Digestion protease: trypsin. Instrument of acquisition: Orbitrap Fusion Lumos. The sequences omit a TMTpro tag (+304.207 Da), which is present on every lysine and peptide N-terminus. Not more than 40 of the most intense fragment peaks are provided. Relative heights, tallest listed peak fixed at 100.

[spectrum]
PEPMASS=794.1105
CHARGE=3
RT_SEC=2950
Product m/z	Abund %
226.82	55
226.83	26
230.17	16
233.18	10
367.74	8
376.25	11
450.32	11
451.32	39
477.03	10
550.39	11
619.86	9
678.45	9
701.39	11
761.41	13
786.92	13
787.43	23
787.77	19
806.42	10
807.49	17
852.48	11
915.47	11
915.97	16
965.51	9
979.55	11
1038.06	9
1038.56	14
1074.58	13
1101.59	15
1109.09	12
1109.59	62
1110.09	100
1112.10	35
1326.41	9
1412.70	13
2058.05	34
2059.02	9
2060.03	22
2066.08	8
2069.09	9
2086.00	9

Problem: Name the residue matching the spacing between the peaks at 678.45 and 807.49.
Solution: The separation is 129.04, consistent with glutamate (E) at residue mass 129.04.

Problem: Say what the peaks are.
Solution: 451.32 y1 | 787.43 b9++ | 807.49 y4 | 915.97 b11++ | 979.55 y6 | 376.25 b1 | 852.48 y9++ | 550.39 y2 | 701.39 b7++ | 806.42 b5 | 678.45 y3 | 619.86 b6++ | 965.51 b12++

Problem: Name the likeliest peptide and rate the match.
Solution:
1. AETAEKYGDEQVK [0.99]

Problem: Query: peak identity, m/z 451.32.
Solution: The peak at m/z 451.32 comes from y1, that is, the last residue (K), charge 1+.

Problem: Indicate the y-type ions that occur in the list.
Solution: y1, y2, y3, y4, y6 and y9.